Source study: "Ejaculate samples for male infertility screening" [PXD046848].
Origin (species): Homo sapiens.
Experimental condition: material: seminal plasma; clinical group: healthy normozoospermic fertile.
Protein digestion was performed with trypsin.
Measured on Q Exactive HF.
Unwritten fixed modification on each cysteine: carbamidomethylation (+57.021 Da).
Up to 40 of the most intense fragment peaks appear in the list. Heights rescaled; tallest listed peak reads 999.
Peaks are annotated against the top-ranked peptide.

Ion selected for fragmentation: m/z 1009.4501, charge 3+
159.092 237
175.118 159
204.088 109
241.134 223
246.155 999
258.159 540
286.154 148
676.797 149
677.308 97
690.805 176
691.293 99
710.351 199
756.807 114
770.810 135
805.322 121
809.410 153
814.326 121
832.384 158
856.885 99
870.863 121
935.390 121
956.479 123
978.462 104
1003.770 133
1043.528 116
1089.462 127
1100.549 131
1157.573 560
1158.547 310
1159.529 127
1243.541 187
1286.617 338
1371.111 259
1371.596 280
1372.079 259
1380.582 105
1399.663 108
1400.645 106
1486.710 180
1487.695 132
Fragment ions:
y1 +R: 175.118
y2 +A: 246.155
y6: 710.351
y7 +V: 809.410
y8 +F: 956.479
y9 +S: 1043.528
y10 +G: 1100.549
y11 +G: 1157.573
y12 +E: 1286.617
y13 +L: 1399.663
y14 +S: 1486.710
y24^2: 1371.111
b2 +WV: 286.154
b6: 832.384
b8 +PC: 1089.462
b10 +PG: 1243.541
b11 +H: 1380.582
b11^2: 690.805
b12^2 +C: 770.810
b13^2 +S: 814.326
b14^2 +L: 870.863
b15^2 +E: 935.390
b13-H2O^2: 805.322
a2: 258.159
precursor-NH3^3: 1003.770
Imm-W: 159.092
Peptide: WVCTERPCPGHCSLEGGSFVTTFDAR
Est. probability: 99%
Other possibilities: none
Mods: only the fixed ones
Chemical formula: C129H192N38O41S3
Theoretical neutral mass: 3025.3269 Da
Precursor mass error: +0.5 ppm
Bond coverage: 16 of 25
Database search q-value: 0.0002
Taxon: Homo sapiens
Measured neutral mass: 3025.328 Da
Residues whose order the peaks leave open: W1-V2, C3-R6, P7-C8, P9-G10, T21-D24